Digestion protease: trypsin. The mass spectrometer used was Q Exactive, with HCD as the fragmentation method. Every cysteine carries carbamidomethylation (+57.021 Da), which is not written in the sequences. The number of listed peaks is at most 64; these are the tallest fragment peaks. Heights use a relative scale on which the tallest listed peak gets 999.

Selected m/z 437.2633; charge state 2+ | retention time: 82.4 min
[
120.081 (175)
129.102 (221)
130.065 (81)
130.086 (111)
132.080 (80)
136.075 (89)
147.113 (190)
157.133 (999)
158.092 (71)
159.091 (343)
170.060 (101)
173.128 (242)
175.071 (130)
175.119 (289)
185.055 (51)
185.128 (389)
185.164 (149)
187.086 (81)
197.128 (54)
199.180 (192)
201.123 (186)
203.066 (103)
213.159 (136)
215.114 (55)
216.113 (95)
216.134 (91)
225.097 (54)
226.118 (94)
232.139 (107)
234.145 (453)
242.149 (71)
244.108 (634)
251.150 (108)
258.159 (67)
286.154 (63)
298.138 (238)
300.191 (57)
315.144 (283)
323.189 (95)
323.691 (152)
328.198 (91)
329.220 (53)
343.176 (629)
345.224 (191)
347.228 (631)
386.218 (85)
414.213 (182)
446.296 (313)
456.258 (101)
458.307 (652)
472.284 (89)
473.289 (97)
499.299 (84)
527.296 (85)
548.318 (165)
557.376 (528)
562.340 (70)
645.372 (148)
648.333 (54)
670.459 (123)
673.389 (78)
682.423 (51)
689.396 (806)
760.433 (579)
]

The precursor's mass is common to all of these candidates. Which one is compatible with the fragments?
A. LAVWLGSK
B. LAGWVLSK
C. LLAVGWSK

B, which is LAGWVLSK.

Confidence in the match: very high
Annotated peaks:
129.10  y1-18
130.09  y1-17
147.11  y1
157.13  a2
159.09  Imm-W
185.13  b2
216.13  y2-18
234.15  y2
242.15  b3
300.19  internal VLS
315.14  internal AGW
329.22  y3-18
343.18  internal GWV
347.23  y3
414.21  internal AGWV
446.30  y4
456.26  internal GWVL
499.30  a5
527.30  b5
689.40  y6
760.43  y7